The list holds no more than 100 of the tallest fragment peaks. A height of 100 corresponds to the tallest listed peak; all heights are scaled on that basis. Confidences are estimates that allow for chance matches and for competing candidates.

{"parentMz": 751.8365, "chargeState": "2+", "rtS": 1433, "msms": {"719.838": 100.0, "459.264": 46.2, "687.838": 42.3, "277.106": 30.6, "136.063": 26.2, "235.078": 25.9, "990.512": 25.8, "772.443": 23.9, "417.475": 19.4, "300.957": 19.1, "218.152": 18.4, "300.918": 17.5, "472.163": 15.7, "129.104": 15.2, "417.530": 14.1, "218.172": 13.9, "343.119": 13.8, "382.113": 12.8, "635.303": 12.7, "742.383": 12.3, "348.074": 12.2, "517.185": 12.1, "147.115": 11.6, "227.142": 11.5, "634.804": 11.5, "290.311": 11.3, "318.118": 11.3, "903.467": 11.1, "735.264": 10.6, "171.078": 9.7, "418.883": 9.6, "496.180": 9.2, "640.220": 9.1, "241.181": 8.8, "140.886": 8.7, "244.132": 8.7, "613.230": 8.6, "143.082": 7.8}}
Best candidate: SM[Oxidation]M[Oxidation]MSMGQKPSQK - likely; or SM[Oxidation]MM[Oxidation]SMGQKPSQK - unlikely
Observed mass: 1501.658 Da
Annotated peaks (first sequence):
  129.104 y1-H2O
  147.115 y1
  171.078 b2-CH4SO
  235.078 b2
  318.118 b3-CH4SO
  382.113 b3
  459.264 y4
  634.804 y11^2
  635.303 y11^2 iso1
  719.838 precursor-CH4SO^2
  772.443 y7
  903.467 y8
  990.512 y9

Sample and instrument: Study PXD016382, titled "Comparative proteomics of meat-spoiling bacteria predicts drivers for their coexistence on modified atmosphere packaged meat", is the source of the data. The sample: material: bacterial cells; medium: meat simulation medium; time: exponential growth phase. The protease used was trypsin. Mass spectrometer Q Exactive HF-X, fragmentation HCD.